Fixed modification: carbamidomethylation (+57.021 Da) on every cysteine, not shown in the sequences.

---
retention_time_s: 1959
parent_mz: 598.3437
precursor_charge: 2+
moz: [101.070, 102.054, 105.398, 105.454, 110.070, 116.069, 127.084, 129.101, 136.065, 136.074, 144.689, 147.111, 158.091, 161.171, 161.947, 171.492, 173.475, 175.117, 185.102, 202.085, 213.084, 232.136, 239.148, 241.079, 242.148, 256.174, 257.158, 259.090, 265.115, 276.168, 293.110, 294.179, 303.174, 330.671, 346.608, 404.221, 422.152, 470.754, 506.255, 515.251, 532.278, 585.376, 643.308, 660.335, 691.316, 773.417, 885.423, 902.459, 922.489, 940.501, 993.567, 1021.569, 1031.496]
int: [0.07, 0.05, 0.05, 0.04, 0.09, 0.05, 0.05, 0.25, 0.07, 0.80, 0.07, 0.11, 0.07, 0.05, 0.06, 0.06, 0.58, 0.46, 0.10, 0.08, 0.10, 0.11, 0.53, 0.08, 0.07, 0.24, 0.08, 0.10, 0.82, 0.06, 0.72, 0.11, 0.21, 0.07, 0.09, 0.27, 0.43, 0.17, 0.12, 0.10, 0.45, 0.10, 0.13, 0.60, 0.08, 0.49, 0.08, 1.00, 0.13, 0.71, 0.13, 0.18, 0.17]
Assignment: VRPEETPLVR
Certainty: fairly high
Modified residues: none
Elemental formula: C52H90N16O16
Monoisotopic mass: 1194.6721 Da
Share of listed intensity explained: 20%
Cleavages seen: 3 of 9
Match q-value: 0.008
Order not fixed by the main ion series: V1-R2, P3-L8
What each peak is: 102.054 imm. E, 158.091 y1-17, 175.117 y1, 239.148 b2-17, 256.174 b2, 257.158 y2-17, 470.754 y8^2, 922.489 b8, 940.501 y8
Probable second peptide in the scan: YEELQQTAGR (2+, m/z 597.79): 232.136 y2, 293.110 b2, 303.174 y3, 404.221 y4, 422.152 b3, 532.278 y5, 660.335 y6, 773.417 y7, 902.459 y8, 1031.496 y9

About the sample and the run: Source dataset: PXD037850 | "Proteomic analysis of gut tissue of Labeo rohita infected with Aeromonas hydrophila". The sample under study is from Labeo rohita. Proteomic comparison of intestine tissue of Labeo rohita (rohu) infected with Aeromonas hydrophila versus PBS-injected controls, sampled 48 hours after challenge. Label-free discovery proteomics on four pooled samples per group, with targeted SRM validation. Recorded for this sample: material: intestine tissue; treatment: vehicle (PBS injection); time: 48 hours post infection. The peptides result from digestion with trypsin. Fragmentation: HCD; instrument: Orbitrap Fusion.